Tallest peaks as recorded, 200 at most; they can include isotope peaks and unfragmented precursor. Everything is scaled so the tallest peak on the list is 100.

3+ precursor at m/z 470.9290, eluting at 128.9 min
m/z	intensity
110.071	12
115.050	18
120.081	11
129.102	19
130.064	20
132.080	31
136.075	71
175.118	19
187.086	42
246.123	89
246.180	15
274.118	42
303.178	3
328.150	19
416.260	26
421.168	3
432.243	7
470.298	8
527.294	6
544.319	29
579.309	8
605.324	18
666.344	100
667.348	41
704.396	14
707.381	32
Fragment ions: 120.081 immonium F, 136.075 immonium Y, 175.118 y1, 303.178 y2, 416.260 y3, 527.294 y4-17, 544.319 y4, 605.324 b5, 704.396 b6, 707.381 y5
Proposed peptides:
- KIESFVYQLQR, almost certain
Modifications: none
Molecular formula: C65H103N17O18
Mass error: -1.1 ppm
Backbone bonds with an ion: 6 of 10
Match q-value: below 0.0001
Residues whose order the peaks leave open: K1-F5

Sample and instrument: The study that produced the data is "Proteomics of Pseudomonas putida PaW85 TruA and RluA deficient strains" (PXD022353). This sample is of Pseudomonas putida KT2440 origin. Conditions of this sample: strain: PaW85 (KT2440 isogenic); material: whole cells; genotype: wild type; medium: M9 glucose + casamino acids; time: mid-log phase. The protease here was trypsin. Instrument = LTQ Orbitrap XL.